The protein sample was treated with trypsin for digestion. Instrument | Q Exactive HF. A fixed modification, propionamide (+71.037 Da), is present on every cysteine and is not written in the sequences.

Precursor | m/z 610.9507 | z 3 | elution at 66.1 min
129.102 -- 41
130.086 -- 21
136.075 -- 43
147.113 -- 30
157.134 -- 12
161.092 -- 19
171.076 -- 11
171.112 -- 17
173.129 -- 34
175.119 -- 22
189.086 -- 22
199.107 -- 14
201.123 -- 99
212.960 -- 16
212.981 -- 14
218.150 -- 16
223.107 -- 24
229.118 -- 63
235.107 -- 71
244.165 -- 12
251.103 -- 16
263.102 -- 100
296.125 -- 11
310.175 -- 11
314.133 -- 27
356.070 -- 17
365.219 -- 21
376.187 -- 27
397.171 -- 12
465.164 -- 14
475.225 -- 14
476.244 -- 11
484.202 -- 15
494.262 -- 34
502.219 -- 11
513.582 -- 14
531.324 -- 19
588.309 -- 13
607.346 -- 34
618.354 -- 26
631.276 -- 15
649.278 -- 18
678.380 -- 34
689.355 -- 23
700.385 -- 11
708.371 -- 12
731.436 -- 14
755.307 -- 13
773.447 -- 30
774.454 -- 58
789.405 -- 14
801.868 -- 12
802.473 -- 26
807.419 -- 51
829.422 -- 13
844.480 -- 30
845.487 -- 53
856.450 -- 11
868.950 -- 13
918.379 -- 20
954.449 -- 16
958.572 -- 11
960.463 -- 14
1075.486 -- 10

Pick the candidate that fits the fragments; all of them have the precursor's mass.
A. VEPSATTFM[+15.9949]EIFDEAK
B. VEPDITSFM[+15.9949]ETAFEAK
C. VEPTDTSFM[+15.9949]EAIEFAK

It's C: VEPTDTSFM[+15.9949]EAIEFAK.

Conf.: 0.99
Peaks accounted for:
147.11: y1
218.15: y2
365.22: y3
494.26: y4
607.35: y5
678.38: y6
807.42: y7
954.45: y8
801.87: y14^2
229.12: b2
129.10: y1-18
130.09: y1-17
476.24: y4-18
789.41: y7-18
201.12: a2
296.13: int. PTD-18
314.13: int. PTD
649.28: int. PTDTSF
Likely interfering peptide: M[+15.9949]AGHDINYLALSGVLSR (3+), giving y1 175.12, y5 531.32, y6 618.35, y7 731.44, y8 802.47, b8 918.38